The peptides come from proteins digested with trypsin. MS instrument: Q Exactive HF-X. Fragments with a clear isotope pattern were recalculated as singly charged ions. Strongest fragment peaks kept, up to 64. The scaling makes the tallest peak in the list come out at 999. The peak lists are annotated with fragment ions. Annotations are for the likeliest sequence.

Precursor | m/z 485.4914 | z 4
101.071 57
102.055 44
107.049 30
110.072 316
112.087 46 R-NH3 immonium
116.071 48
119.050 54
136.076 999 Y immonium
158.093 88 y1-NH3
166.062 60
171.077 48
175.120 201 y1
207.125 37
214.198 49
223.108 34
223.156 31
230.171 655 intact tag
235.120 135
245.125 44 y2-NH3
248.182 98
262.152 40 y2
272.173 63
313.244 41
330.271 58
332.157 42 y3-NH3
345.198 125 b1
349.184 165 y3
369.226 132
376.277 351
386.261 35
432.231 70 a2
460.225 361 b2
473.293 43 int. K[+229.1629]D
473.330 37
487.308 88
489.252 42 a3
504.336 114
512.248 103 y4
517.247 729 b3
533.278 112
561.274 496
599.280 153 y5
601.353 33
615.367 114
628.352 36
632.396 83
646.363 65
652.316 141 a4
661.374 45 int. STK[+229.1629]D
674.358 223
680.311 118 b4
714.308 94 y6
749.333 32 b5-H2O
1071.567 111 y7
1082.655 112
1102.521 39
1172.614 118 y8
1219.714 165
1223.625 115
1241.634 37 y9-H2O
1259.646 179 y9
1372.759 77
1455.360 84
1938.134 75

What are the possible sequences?
[+229.1629]-DDGYSTK[+229.1629]DSYSSR, 99%